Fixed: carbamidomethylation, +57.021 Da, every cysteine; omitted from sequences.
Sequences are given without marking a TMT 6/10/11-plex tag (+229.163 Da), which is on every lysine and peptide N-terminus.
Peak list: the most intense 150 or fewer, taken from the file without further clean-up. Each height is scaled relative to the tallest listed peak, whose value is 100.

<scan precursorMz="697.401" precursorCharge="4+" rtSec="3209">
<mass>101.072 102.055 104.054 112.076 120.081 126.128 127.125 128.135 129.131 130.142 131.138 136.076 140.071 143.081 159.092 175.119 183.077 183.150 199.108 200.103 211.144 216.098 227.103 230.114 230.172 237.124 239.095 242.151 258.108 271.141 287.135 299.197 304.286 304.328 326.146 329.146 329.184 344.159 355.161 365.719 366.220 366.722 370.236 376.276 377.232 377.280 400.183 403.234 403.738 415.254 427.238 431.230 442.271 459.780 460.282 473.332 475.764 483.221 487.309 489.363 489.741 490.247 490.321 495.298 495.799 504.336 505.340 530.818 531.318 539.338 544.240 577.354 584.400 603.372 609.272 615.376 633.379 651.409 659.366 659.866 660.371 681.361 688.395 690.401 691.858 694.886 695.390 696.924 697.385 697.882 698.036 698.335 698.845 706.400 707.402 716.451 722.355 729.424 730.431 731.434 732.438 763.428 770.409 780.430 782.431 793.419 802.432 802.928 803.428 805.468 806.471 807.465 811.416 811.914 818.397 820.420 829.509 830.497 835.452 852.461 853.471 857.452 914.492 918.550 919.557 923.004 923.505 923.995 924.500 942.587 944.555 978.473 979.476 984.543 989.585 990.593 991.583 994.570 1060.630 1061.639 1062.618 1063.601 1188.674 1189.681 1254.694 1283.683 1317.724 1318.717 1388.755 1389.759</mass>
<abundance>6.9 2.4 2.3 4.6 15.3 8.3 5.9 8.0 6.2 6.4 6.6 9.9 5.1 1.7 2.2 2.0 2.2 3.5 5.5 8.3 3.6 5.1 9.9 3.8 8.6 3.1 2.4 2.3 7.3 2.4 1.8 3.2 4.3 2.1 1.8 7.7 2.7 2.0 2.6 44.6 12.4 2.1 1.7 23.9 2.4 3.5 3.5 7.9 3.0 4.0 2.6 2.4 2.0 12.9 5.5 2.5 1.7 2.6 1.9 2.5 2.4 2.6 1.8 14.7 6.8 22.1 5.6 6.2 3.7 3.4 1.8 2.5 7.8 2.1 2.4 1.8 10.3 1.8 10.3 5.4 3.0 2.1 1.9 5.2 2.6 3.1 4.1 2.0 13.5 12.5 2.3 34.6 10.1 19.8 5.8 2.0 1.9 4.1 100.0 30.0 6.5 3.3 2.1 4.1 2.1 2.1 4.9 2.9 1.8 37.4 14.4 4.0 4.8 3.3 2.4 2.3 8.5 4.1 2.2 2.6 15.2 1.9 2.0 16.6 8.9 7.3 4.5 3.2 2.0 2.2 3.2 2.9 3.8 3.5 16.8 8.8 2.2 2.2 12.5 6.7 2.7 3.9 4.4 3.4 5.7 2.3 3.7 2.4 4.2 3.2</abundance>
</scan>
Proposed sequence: FLSEVLAAQEAQSQLLVPEQK
Confidence: 0.99
PTMs: only the fixed ones | Theoretical neutral mass: 2785.5631 Da | Matched intensity: 60% | Backbone bonds with an ion: 16 of 20 | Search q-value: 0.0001 | Organism: Rattus norvegicus | Residues whose order the peaks leave open: F1-L2, Q12-L15
Explained peaks:
101.072: immonium Q
102.055: immonium E
120.081: immonium F
126.128: reporter ion
127.125: reporter ion
128.135: reporter ion
129.131: reporter ion
130.142: reporter ion
131.138: reporter ion
143.081: internal AA
199.108: internal PE-CO
200.103: internal AQ
216.098: internal QS
227.103: internal PE
230.114: internal QE-CO
230.172: intact tag
242.151: internal QL
258.108: internal QE
271.141: internal AAQ
287.135: internal AQS
326.146: internal QSQ-H2O
329.146: internal AQE
329.184: internal SQL
344.159: internal QSQ
355.161: internal PEQ
365.719: y_4^2
366.220: y_4^2 13C
366.722: y_4^2 13C2
376.276: y_1
377.280: y_1 13C
400.183: internal AAQE
415.254: y_5^2
487.309: y_2-NH3
490.321: b_2
504.336: y_2
505.340: y_2 13C
577.354: b_3
615.376: y_3-H2O
633.379: y_3
688.395: b_4-H2O
706.400: b_4
707.402: b_4 13C
730.431: y_4
731.434: y_4 13C
732.438: y_4 13C2
805.468: b_5
806.471: b_5 13C
829.509: y_5
918.550: b_6
919.557: b_6 13C
942.587: y_6
989.585: b_7
990.593: b_7 13C
1060.630: b_8
1061.639: b_8 13C
1188.674: b_9
1189.681: b_9 13C
1317.724: b_10
1318.717: b_10 13C
1388.755: b_11
1389.759: b_11 13C

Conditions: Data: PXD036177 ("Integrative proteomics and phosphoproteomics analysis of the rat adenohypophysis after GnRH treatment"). Source species: Rattus norvegicus. Experimental condition: material: adenohypophysis; multiplexed conditions: negative control and GnRH (gonadorelin) treated. Digestion: trypsin. Tandem mass spectra were obtained on Q Exactive HF by means of HCD fragmentation.